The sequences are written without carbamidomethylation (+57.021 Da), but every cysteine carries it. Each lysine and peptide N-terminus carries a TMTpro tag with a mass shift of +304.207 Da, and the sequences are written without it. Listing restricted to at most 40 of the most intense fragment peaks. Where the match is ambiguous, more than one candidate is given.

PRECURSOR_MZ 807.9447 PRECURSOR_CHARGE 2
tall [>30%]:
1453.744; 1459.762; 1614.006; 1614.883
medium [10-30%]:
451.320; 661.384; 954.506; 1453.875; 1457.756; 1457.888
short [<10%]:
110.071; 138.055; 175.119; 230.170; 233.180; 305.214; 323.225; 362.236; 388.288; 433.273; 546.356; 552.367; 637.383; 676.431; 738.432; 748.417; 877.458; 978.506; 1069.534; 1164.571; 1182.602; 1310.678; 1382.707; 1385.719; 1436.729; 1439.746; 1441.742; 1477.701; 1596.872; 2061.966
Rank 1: GALDSETGEK
Probability: 99%
Mods: only the fixed ones; Chemical formula: C56[13C]14H117N13[15N]4O25; Bonds covered: 8 of 9; Residues whose order the peaks leave open: G8-E9
Annotation:
451.320,y1 +K
637.383,y3 +GE
738.432,y4 +T
954.506,y6 +SE
1069.534,y7 +D
362.236,b1 +G
433.273,b2 +A
546.356,b3 +L
661.384,b4 +D
748.417,b5 +S
877.458,b6 +E
978.506,b7 +T
1164.571,b9 +GE
1614.883,parent
305.214,intact tag

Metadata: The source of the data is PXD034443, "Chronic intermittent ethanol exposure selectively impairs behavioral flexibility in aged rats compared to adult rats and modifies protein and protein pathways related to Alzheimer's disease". organism=Rattus norvegicus. Sample conditions: material: hippocampus; time: young adult (8 weeks old at start); tmt mix: ethanol gavage and water gavage rats; fraction: 16. Protease used: trypsin. MS used: Q Exactive HF.